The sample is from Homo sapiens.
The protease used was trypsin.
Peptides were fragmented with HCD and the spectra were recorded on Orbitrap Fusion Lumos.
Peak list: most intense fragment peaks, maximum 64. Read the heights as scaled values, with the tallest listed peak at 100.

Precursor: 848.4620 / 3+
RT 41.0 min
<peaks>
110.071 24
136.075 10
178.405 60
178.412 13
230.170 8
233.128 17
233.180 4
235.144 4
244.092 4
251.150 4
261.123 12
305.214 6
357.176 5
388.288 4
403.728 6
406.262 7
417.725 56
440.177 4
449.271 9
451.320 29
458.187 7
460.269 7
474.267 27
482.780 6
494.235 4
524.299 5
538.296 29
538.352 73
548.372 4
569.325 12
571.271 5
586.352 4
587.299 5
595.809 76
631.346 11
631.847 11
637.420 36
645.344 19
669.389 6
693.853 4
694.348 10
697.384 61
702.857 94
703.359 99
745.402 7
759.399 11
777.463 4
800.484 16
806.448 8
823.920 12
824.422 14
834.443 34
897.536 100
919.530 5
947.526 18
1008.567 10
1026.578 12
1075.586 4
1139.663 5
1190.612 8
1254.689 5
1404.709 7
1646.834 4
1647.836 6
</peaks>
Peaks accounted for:
| m/z | ion |
|---|---|
| 110.071 | imm H |
| 136.075 | imm Y |
| 233.128 | int. PY-CO |
| 244.092 | int. QD |
| 251.150 | int. HL |
| 261.123 | int. PY |
| 305.214 | cleaved tag |
| 357.176 | int. LQD |
| 406.262 | b1 |
| 417.725 | b4++ |
| 449.271 | y5++ |
| 451.320 | y1 |
| 458.187 | int. QDVD |
| 474.267 | b5++ |
| 494.235 | int. HLQD |
| 538.296 | b6++ |
| 538.352 | y2 |
| 569.325 | b2 |
| 587.299 | b7-NH3++ |
| 595.809 | b7++ |
| 637.420 | y3 |
| 645.344 | b8++ |
| 669.389 | a3 |
| 693.853 | b9-H2O++ |
| 694.348 | b9-NH3++ |
| 697.384 | b3 |
| 702.857 | b9++ |
| 703.359 | b9++ iso1 |
| 759.399 | b10++ |
| 800.484 | y4 |
| 806.448 | a4 |
| 823.920 | b11++ |
| 824.422 | b11++ iso1 |
| 834.443 | b4 |
| 897.536 | y5 |
| 919.530 | a5 |
| 947.526 | b5 |
| 1008.567 | y6-H2O |
| 1026.578 | y6 |
| 1075.586 | b6 |
| 1139.663 | y7 |
| 1190.612 | b7 |
| 1254.689 | y8 |
| 1404.709 | b9 |
| 1646.834 | b11 |
| 1647.836 | b11 iso1 |
Best match: [TMTpro]-TYQHLQDVDIEPYVSK[TMTpro]
How sure: 0.99
Modifications: a TMTpro tag on the N-terminus and a TMTpro tag on K16
Mass error: +3.0 ppm
Explained intensity: 86%
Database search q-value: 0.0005
From protein: C-Jun-amino-terminal kinase-interacting protein 4 (SPAG9, O60271)
Taxon: Homo sapiens
Observed mass: 2542.364 Da
Order not fixed by the main ion series: none